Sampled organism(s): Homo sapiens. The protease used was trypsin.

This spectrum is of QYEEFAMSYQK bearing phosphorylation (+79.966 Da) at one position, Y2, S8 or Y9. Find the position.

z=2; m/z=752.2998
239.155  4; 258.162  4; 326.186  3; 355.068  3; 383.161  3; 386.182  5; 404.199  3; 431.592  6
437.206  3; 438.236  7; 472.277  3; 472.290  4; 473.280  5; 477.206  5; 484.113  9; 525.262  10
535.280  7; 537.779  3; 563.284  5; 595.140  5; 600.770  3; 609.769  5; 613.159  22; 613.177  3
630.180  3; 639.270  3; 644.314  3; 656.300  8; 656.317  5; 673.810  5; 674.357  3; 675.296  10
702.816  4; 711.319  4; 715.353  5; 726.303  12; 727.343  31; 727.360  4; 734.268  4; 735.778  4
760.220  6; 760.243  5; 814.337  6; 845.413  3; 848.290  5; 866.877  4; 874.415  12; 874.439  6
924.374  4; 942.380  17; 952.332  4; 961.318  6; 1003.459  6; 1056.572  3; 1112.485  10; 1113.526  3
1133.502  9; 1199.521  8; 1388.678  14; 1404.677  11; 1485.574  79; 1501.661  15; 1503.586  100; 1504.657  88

With the modification at Y2, the peptide reads QY[Phospho]EEFAMSYQK. Ion evidence (y4 at 525.262, y6 at 727.343 and y7 at 874.415) fits Y2, not S8. y4 at 525.262, y6 at 727.343 and y7 at 874.415 can be explained by Y2 but not by Y9.

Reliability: confident, 99%
Peak assignments: {"y3": 438.236, "y4": 525.262, "y5": 656.300, "y6": 727.343, "y7": 874.415, "y8": 1003.459, "b4": 630.180, "b6": 848.290, "y5-NH3": 639.270, "b2-NH3": 355.068, "b3-NH3": 484.113, "b4-NH3": 613.159, "b5-NH3": 760.220, "b7-H2O": 961.318, "precursor": 1503.586}